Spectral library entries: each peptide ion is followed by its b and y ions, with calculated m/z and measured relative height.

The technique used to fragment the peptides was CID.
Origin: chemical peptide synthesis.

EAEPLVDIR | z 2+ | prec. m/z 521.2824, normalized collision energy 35
175.1190 / 3 "y1"; 201.0870 / 3 "b2"; 288.2030 / 15 "y2"; 330.1296 / 11 "b3"; 356.7213 / 62 "y6^2";
403.2299 / 100 "y3"; 421.2425 / 8 "y7^2"; 502.2984 / 21 "y4"; 615.3824 / 4 "y5"; 639.3348 / 3 "b6";
712.4352 / 52 "y6"; 754.3618 / 4 "b7"; 841.4778 / 4 "y7"

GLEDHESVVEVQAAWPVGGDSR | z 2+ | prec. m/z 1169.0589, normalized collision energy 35
491.2209 / 8 "y5"; 552.2413 / 8 "b5"; 590.2892 / 3 "y6"; 597.7855 / 2 "b11^2"; 661.8148 / 1 "b12^2";
681.2839 / 15 "b6"; 687.3420 / 100 "y7"; 697.3333 / 2 "b13^2"; 768.3159 / 7 "b7"; 867.3843 / 24 "b8";
873.4213 / 52 "y8"; 874.4179 / 10 "b16^2"; 893.4420 / 2 "y17^2"; 923.9521 / 2 "b17^2"; 944.4584 / 31 "y9";
952.4629 / 3 "b18^2"; 961.9714 / 16 "y18^2"; 966.4527 / 34 "b9"; 980.9736 / 3 "b19^2"; 1015.4955 / 40 "y10";
1019.4849 / 14 "y19^2"; 1038.4871 / 2 "b20^2"; 1082.0031 / 3 "b21^2"; 1084.0061 / 7 "y20^2"; 1095.4952 / 38 "b10";
1140.5482 / 5 "y21^2"; 1143.5542 / 48 "y11"; 1194.5637 / 42 "b11"; 1242.6226 / 30 "y12"; 1322.6223 / 26 "b12";
1371.6652 / 53 "y13"; 1393.6594 / 25 "b13"; 1464.6965 / 57 "b14"; 1470.7335 / 48 "y14"; 1569.8020 / 10 "y15";
1650.7759 / 94 "b15"; 1656.8340 / 28 "y16"; 1747.8286 / 1 "b16"; 1785.8766 / 10 "y17"; 1846.8970 / 10 "b17";
1903.9185 / 3 "b18"; 1960.9399 / 2 "b19"

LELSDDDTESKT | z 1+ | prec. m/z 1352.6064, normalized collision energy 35
443.2500 / 8 "b4"; 464.2351 / 4 "y4"; 558.2770 / 13 "b5"; 565.2828 / 38 "y5"; 673.3039 / 9 "b6";
680.3098 / 41 "y6"; 788.3309 / 21 "b7"; 795.3367 / 49 "y7"; 889.3785 / 21 "b8"; 910.3636 / 17 "y8";
997.3956 / 37 "y9"; 1018.4211 / 46 "b9"; 1105.4531 / 50 "b10"; 1110.4797 / 100 "y10"; 1233.5481 / 76 "b11";
1239.5223 / 4 "y11"

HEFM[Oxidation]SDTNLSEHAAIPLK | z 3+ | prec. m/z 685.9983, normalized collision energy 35
235.6705 / 1 "y4^2"; 260.1969 / 2 "y2"; 267.1088 / 20 "b2"; 324.6259 / 1 "b5^2"; 357.2496 / 50 "y3";
375.2371 / 8 "y7^2"; 382.1394 / 1 "b6^2"; 414.1772 / 3 "b3"; 432.6633 / 3 "b7^2"; 439.7584 / 2 "y8^2";
470.3337 / 9 "y4"; 483.2744 / 10 "y9^2"; 489.6847 / 2 "b8^2"; 539.8164 / 8 "y10^2"; 541.3708 / 11 "y5";
546.2267 / 16 "b9^2"; 561.2126 / 5 "b4"; 589.7428 / 5 "b10^2"; 596.8379 / 8 "y11^2"; 612.4079 / 19 "y6";
647.3617 / 26 "y12^2"; 648.2446 / 8 "b5"; 654.2640 / 17 "b11^2"; 704.8752 / 4 "y13^2"; 722.7935 / 16 "b12^2";
748.3912 / 8 "y14^2"; 749.4669 / 19 "y7"; 758.3121 / 22 "b13^2"; 763.2715 / 16 "b6"; 793.8306 / 64 "b14^2";
821.9089 / 10 "y15^2"; 850.3727 / 100 "b15^2"; 864.3193 / 18 "b7"; 878.5094 / 10 "y8"; 895.4431 / 69 "y16^2";
898.8990 / 11 "b16^2"; 955.4411 / 28 "b17^2"; 959.9644 / 14 "y17^2"; 965.5414 / 21 "y9"; 978.3622 / 12 "b8";
1078.6255 / 3 "y10"; 1091.4463 / 5 "b9"; 1178.4783 / 3 "b10"; 1192.6685 / 2 "y11"; 1293.7162 / 1 "y12";
1307.5209 / 4 "b11"

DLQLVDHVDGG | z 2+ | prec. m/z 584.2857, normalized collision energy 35
229.1183 / 17 "b2"; 242.6112 / 5 "y5^2"; 248.0877 / 12 "y3"; 300.1246 / 10 "y6^2"; 347.1561 / 5 "y4";
349.6588 / 2 "y7^2"; 357.1768 / 36 "b3"; 406.2009 / 2 "y8^2"; 411.2112 / 5 "b7^2"; 460.7455 / 5 "b8^2";
470.2609 / 80 "b4"; 484.2150 / 21 "y5"; 518.2589 / 63 "b9^2"; 546.7697 / 100 "b10^2"; 569.3293 / 80 "b5";
599.2420 / 58 "y6"; 684.3563 / 17 "b6"; 698.3104 / 69 "y7"; 811.3945 / 54 "y8"; 821.4152 / 14 "b7";
920.4836 / 53 "b8"; 939.4531 / 17 "y9"; 1035.5105 / 55 "b9"

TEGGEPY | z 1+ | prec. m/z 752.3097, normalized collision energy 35
231.0975 / 4 "b2"; 279.1339 / 44 "y2"; 288.1190 / 5 "b3"; 345.1405 / 4 "b4"; 408.1765 / 2 "y3";
465.1980 / 2 "y4"; 474.1831 / 100 "b5"; 522.2195 / 10 "y5"; 571.2358 / 15 "b6"

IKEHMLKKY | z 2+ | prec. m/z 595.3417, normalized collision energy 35
182.0812 / 1 "y1"; 242.1863 / 7 "b2"; 254.6475 / 1 "b4^2"; 310.1761 / 17 "y2"; 371.2289 / 13 "b3";
438.2711 / 11 "y3"; 440.7573 / 7 "b7^2"; 504.8048 / 100 "b8^2"; 508.2878 / 4 "b4"; 538.7997 / 15 "y8^2";
551.3552 / 11 "y4"; 639.3283 / 9 "b5"; 682.3956 / 8 "y5"; 752.4124 / 13 "b6"; 819.4545 / 8 "y6";
880.5073 / 43 "b7"; 948.4971 / 26 "y7"

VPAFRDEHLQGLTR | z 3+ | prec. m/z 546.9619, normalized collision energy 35
175.1190 / 3 "y1"; 276.1666 / 3 "y2"; 344.2110 / 8 "y6^2"; 389.2507 / 3 "y3"; 412.7405 / 11 "y7^2";
446.2722 / 38 "y4"; 476.7354 / 19 "b8^2"; 477.2618 / 100 "y8^2"; 533.2775 / 22 "b9^2"; 534.7753 / 14 "y9^2";
574.3307 / 46 "y5"; 597.3067 / 30 "b10^2"; 612.8258 / 3 "y10^2"; 625.8174 / 3 "b11^2"; 682.3595 / 5 "b12^2";
686.3621 / 97 "b6"; 687.4148 / 62 "y6"; 721.8786 / 76 "y12^2"; 770.4050 / 76 "y13^2"; 815.4046 / 3 "b7";
952.4636 / 11 "b8"; 953.5163 / 5 "y8"

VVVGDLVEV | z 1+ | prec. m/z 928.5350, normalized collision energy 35
298.2125 / 2 "b3"; 346.1973 / 2 "y3"; 459.2813 / 2 "y4"; 470.2609 / 7 "b5"; 583.3450 / 40 "b6";
631.3297 / 6 "y6"; 682.4134 / 66 "b7"; 730.3981 / 19 "y7"; 811.4560 / 100 "b8"; 829.4666 / 8 "y8"